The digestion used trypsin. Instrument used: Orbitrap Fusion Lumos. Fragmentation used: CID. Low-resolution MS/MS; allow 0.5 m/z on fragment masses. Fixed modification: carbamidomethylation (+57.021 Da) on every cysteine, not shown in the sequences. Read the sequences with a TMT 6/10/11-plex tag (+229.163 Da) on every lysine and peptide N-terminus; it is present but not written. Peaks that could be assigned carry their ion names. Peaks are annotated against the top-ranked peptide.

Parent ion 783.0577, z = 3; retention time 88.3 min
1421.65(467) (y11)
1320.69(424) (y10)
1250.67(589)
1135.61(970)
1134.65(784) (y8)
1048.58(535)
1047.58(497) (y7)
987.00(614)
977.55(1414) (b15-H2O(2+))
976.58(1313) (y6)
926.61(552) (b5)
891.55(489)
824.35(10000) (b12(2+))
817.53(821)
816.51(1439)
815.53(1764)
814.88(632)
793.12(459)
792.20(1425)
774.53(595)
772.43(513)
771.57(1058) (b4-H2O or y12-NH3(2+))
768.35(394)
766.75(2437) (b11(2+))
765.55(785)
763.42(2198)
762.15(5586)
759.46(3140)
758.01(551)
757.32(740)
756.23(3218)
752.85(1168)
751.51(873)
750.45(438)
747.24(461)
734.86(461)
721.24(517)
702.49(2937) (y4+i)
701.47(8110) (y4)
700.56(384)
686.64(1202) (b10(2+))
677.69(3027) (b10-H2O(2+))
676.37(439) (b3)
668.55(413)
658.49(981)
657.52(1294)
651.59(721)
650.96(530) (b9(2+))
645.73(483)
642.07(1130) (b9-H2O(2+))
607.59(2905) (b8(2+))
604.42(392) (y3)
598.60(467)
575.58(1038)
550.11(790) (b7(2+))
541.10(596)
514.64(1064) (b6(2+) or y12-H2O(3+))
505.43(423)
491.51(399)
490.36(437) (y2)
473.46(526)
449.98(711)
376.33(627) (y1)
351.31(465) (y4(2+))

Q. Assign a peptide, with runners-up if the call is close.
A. WLM(ox)LHTADSACDPNNK
Reliability: 99%
Not ruled out: nothing close